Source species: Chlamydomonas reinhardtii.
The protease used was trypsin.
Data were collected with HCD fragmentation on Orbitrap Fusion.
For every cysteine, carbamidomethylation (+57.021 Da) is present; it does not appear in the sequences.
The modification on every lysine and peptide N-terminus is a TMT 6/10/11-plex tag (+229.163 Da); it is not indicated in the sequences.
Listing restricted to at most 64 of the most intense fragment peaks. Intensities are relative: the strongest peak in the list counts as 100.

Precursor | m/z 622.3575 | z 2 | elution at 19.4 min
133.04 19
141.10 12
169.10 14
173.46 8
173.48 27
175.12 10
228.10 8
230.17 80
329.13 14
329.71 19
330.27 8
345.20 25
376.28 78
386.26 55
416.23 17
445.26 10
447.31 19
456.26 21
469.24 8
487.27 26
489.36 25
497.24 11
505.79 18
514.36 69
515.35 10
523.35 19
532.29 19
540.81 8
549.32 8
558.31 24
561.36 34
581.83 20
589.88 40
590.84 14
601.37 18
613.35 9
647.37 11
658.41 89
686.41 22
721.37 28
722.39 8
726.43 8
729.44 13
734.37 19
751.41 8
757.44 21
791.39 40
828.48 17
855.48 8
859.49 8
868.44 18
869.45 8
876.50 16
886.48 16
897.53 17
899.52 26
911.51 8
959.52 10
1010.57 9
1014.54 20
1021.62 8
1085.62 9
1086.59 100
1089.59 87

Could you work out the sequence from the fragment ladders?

Taking the precursor at m/z 622.3575 with its charge of 2+, we get a neutral mass of 1242.700 Da.

y series, read from the C-terminus, beginning at water plus a proton (19.018):
y1 376.28: +357.26 = K(+229.16)
y2 523.35: +147.07 = F
y3 686.41: +163.06 = Y
y4 757.44: +71.03 = A
y5 828.48: +71.04 = A
y6 899.52: +71.04 = A
From the last y ion to the whole peptide (MH+): 344.19 = D with the terminal +229.16

b series, N-terminal end first, starting from the mass of a proton (1.007):
b1 345.20: +344.19 = D with the terminal +229.16
b2 416.23: +71.03 = A
b3 487.27: +71.04 = A
b4 558.31: +71.04 = A
b5 721.37: +163.06 = Y
b6 868.44: +147.07 = F
Gap between the last b ion and the whole peptide (MH+, less water): 357.26 = K(+229.16)

Assigned peptide DAAAYFK, theoretical mass 1242.701 Da.

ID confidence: 99%
Peak identities:
intact tag 230.17
b1 345.20
y1 376.28
b2 416.23
b3 487.27
y2 523.35
b4 558.31
prec-H2O(2+) 613.35
y3 686.41
b5 721.37
y4 757.44
y5 828.48
b6 868.44
y6 899.52